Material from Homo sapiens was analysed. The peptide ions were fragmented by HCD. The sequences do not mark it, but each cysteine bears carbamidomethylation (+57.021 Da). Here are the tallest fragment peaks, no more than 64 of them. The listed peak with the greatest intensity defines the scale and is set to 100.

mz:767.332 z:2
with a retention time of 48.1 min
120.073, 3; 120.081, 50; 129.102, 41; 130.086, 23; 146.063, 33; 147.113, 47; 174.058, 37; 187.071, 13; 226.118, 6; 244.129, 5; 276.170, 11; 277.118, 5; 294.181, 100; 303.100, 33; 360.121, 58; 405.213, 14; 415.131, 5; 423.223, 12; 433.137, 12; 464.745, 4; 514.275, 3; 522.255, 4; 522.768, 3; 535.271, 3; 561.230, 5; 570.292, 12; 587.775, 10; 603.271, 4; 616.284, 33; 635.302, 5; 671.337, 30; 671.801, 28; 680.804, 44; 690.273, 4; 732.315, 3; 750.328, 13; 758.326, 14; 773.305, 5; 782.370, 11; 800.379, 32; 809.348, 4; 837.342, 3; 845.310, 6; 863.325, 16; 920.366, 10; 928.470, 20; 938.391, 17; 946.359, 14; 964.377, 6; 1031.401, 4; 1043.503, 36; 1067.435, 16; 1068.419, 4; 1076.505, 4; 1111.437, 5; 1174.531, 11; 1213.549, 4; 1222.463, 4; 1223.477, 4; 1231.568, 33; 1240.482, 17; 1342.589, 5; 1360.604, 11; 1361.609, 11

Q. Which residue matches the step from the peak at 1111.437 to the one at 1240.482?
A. Gap: 129.045 | Match: glutamate (E) | Residue mass: 129.043

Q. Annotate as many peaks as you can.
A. y1+ +K 147.113, y2+ +F 294.181, y3+ +E 423.223, y4+ +F 570.292, y5+ +T 671.337, y6+ +E 800.379, y7+ +K 928.470, y7++ 464.745, y8+ +D 1043.503, y8++ 522.255, y9+ +M 1174.531, y9++ 587.775, y10+ +G 1231.568, y10++ 616.284, y11+ +E 1360.604, y11++ 680.804, b1+ +[+42.0106]-M 174.058, b2+ +E 303.100, b3+ +G 360.121, b7+ 863.325, b8+ +T 964.377, b9+ +F 1111.437, b10+ +E 1240.482, y1-H2O+ 129.102, y1-NH3+ 130.086, y2-H2O+ 276.170, y3-H2O+ 405.213, y6-H2O+ 782.370, y10-H2O+ 1213.549, y11-H2O+ 1342.589, y11-H2O++ 671.801, b7-H2O+ 845.310, b8-H2O+ 946.359, b10-H2O+ 1222.463, a1+ 146.063, precursor-H2O++ 758.326, internal EG 187.071, internal DK 244.129, internal FE 277.118, internal EGMD 433.137, imm. F 120.081, b10-H2O+ iso1 1223.477, y11+ iso1 1361.609

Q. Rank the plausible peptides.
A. [+42.0106]-MEGMDKETFEFK 99%

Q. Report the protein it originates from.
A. E3 ubiquitin-protein ligase HECTD3 (HECTD3, Q5T447), residues 652 to 663.

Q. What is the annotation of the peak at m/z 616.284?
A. m/z 616.284 = y10++; the last 10 residues (GMDKETFEFK), charge 2+.

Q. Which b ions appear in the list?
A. b1, b2, b3, b7, b8, b9 and b10.